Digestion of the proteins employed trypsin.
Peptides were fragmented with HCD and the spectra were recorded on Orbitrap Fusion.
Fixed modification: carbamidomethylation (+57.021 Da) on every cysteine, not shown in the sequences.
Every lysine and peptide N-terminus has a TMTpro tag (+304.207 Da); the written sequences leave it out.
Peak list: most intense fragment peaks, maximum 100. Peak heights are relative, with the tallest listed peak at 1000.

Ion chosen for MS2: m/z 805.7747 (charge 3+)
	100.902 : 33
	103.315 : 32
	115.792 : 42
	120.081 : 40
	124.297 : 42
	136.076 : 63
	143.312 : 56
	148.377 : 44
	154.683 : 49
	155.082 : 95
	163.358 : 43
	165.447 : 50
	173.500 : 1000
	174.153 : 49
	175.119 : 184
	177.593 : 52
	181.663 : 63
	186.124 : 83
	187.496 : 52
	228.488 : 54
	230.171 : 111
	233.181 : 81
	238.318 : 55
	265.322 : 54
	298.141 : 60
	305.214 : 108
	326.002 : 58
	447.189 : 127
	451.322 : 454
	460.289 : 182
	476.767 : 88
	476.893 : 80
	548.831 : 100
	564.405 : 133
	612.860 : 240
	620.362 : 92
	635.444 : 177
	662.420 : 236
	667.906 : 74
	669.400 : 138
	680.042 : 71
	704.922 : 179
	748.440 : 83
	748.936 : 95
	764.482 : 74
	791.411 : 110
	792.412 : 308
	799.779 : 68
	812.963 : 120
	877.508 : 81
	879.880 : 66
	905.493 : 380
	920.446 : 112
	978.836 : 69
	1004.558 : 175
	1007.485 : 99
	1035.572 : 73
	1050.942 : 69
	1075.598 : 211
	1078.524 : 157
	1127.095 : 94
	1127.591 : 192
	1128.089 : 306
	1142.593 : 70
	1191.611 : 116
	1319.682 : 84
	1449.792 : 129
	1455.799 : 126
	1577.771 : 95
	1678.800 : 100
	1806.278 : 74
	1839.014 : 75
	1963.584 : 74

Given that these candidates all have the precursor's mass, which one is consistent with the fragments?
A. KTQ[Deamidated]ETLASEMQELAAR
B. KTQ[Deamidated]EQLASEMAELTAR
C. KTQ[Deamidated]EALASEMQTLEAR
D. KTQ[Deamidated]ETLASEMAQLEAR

Option B.

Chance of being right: 95%
Peak identities:
m/z 905.493: b11-NH3^2
m/z 612.860: b5^2
m/z 175.119: y1
m/z 460.289: y4
m/z 704.922: b7^2
m/z 1078.524: y10
m/z 669.400: b6^2
m/z 812.963: b9^2
m/z 1191.611: y11
m/z 920.446: y8
m/z 791.411: y7
m/z 305.214: tag ion
m/z 1678.800: y15
m/z 548.831: b4^2
m/z 1007.485: y9
m/z 748.936: b8^2 13C
m/z 748.440: b8^2
m/z 799.779: p-H2O^3